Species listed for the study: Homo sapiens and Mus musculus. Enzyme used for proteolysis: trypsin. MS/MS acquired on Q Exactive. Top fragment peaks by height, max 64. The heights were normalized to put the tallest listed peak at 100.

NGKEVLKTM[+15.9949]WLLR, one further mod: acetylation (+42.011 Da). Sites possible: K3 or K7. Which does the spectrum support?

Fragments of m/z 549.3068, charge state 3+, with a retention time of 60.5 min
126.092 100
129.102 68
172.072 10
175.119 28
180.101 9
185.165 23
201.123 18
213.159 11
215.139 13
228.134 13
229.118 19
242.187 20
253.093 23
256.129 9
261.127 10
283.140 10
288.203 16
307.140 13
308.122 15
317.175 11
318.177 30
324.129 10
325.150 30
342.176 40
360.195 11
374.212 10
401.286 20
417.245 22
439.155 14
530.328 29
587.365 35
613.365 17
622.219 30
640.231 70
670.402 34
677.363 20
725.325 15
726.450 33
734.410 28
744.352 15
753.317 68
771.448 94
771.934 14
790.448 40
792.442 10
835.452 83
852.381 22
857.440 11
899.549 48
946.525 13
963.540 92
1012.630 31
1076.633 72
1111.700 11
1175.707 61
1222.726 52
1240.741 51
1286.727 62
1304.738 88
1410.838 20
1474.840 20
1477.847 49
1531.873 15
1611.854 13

The evidence from y7 at 963.540, y8 at 1076.633 and y10 at 1304.738 fits K3 and not K7. The modified site is K3, giving NGK[+42.0106]EVLKTM[+15.9949]WLLR.

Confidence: 0.90
Labelled peaks: 126.092 = Imm-K(ac)-NH3; 172.072 = b2; 175.119 = y1; 288.203 = y2; 325.150 = b3-NH3; 342.176 = b3; 401.286 = y3; 587.365 = y4; 670.402 = y5-CH4SO; 734.410 = y5; 771.448 = y6-CH4SO; 835.452 = y6; 899.549 = y7-CH4SO; 946.525 = y7-NH3; 963.540 = y7; 1012.630 = y8-CH4SO; 1076.633 = y8; 1111.700 = y9-CH4SO; 1175.707 = y9; 1240.741 = y10-CH4SO; 1286.727 = y10-H2O; 1304.738 = y10; 1410.838 = y11-CH4SO; 1474.840 = y11; 1531.873 = y12